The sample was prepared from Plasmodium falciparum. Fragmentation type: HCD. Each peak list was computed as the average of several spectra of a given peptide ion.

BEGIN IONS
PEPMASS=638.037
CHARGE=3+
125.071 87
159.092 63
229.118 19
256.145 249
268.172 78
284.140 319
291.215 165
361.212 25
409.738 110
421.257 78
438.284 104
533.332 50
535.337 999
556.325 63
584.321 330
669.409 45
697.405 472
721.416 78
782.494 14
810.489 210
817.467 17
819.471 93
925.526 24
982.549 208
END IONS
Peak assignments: {"W immonium": 159.092, "internal PW-CO": 256.145, "y3++": 268.172, "internal PW": 284.140, "y1": 291.215, "y4++": 361.212, "y5++": 409.738, "b2": 421.257, "y2": 438.284, "y3": 535.337, "a3": 556.325, "b3": 584.321, "a4": 669.409, "b4": 697.405, "y4": 721.416, "a5": 782.494, "b5": 810.489}
Putative peptide: [iTRAQ4plex]-YLYLINGLPWPFK[iTRAQ4plex] (secure, 99%)
Elemental formula: C92[13C]6H142N18[15N]2O19
Share of listed intensity explained: 87%
Backbone bonds with an ion: 9 of 12